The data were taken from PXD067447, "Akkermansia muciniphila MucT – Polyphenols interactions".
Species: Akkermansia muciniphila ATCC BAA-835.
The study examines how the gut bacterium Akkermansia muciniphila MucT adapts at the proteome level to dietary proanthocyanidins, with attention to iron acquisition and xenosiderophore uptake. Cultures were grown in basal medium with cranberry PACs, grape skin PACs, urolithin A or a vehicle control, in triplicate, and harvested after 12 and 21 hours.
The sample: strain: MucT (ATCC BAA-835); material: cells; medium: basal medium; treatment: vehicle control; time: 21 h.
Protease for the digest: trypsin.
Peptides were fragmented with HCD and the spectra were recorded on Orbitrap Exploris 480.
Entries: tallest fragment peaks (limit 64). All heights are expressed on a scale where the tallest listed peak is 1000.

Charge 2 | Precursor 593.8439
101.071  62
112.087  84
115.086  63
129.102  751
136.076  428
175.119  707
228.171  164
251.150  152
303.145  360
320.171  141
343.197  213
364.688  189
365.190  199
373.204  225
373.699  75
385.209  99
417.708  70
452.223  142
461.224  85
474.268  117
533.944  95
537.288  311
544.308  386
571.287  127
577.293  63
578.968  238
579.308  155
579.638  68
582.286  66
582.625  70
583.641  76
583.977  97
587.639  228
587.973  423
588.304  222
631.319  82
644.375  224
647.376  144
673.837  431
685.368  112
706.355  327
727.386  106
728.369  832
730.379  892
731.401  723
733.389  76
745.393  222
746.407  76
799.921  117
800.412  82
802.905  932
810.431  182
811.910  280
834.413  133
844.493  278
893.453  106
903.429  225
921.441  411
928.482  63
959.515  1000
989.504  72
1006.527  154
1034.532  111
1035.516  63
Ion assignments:
mz,ion
112.087,immonium R-NH3
175.119,y1
228.171,b2
343.197,b3
474.268,y4
544.308,y10++
644.375,y6
731.401,y7
844.493,y8
959.515,y9
Matches:
#1 VKDISGLTPTR - 99%
Elemental formula: C51H91N15O17
Precursor error: +1.3 ppm
Matched intensity: 25%
Backbone bonds with an ion: 7 of 10
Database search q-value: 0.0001
Protein match: Polyphosphate kinase (ppk, B2UQN5)
Protein positions: 65-75
Precursor neutral mass: 1185.673 Da